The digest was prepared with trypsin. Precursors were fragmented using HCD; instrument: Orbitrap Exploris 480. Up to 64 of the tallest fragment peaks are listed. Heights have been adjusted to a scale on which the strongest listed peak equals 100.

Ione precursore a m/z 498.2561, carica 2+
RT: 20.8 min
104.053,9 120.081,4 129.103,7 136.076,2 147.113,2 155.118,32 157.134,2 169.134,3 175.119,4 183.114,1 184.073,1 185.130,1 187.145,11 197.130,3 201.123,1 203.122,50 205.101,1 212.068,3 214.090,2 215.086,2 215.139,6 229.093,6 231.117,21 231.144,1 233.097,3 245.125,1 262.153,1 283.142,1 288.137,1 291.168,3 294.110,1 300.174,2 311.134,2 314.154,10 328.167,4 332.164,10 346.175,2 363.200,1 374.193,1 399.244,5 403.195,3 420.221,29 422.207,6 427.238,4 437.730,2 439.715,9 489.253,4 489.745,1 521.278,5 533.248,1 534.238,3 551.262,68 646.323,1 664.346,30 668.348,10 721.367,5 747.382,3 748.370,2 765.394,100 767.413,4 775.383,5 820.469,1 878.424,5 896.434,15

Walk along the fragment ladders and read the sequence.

The neutral mass is 994.498 Da for the 2+ precursor at m/z 498.2561.

In the y series, reading runs from the C-terminus and begins at water plus a proton (19.018):
y1 175.119: +156.101 = R
y2 262.153: +87.034 = S
y3 363.200: +101.047 = T
y4 420.221: +57.021 = G
y5 551.262: +131.041 = M
y6 664.346: +113.084 = L/I
y7 765.394: +101.048 = T
y8 896.434: +131.040 = M
Step from the last y ion to MH+: 99.07 = V

With a proton (1.007) as the starting point, the b ladder from the N-terminus reads:
b2 231.117: +230.110 = a gap that fits E + T, or M + V (order open)
b3 332.164: +101.047 = T

For the matched peptide, VMTIMGTSR, the calculated mass is 994.494 Da. The mass differences alone cannot distinguish L from I.

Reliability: 0.99
Fragment matches:
  175.119 y1
  262.153 y2
  363.200 y3
  420.221 y4
  551.262 y5
  664.346 y6
  765.394 y7
  896.434 y8
  231.117 b2
  332.164 b3
  245.125 y2-NH3
  346.175 y3-NH3
  403.195 y4-NH3
  533.248 y5-H2O
  534.238 y5-NH3
  747.382 y7-H2O
  748.370 y7-NH3
  374.193 y7-H2O++
  878.424 y8-H2O
  439.715 y8-H2O++
  314.154 b3-H2O
  427.238 b4-H2O
  203.122 a2
  489.253 precursor-H2O++
  489.745 precursor-NH3++
  187.145 internal TI-CO
  197.130 internal TI-H2O
  205.101 internal MT-CO
  215.086 internal MT-H2O
  215.139 internal TI
  233.097 internal MT
  104.053 Imm-M